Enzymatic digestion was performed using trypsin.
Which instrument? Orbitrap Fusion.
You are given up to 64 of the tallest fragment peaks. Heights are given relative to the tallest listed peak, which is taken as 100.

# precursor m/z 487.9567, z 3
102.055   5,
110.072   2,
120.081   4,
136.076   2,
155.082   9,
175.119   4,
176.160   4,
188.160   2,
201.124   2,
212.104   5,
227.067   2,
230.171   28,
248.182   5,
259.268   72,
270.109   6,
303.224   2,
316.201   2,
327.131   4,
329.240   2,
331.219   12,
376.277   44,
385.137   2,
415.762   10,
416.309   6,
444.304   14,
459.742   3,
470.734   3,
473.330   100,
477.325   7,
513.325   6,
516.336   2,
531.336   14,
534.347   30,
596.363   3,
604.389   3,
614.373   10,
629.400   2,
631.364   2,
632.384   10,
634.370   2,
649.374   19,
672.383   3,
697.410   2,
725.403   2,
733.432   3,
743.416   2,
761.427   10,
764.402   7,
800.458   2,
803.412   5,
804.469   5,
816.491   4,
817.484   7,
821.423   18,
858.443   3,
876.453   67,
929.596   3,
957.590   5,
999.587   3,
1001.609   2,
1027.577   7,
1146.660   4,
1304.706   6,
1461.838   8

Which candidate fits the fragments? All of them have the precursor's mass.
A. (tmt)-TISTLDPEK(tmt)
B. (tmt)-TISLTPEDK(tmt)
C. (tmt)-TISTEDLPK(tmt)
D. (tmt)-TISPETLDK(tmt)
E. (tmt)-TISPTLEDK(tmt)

C - (tmt)-TISTEDLPK(tmt).

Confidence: very high
Assignments: immonium E at 102.055, internal-IS at 201.124, cleaved tag at 230.171, a1 at 303.224, b1 at 331.219, y1 at 376.277, a2 at 416.309, b2 at 444.304, y2 at 473.330, b3-H2O at 513.325, b3 at 531.336, a4 at 604.389, b4-H2O at 614.373, b4 at 632.384, a5 at 733.432, b5-H2O at 743.416, b5 at 761.427, b6-H2O at 858.443, b6 at 876.453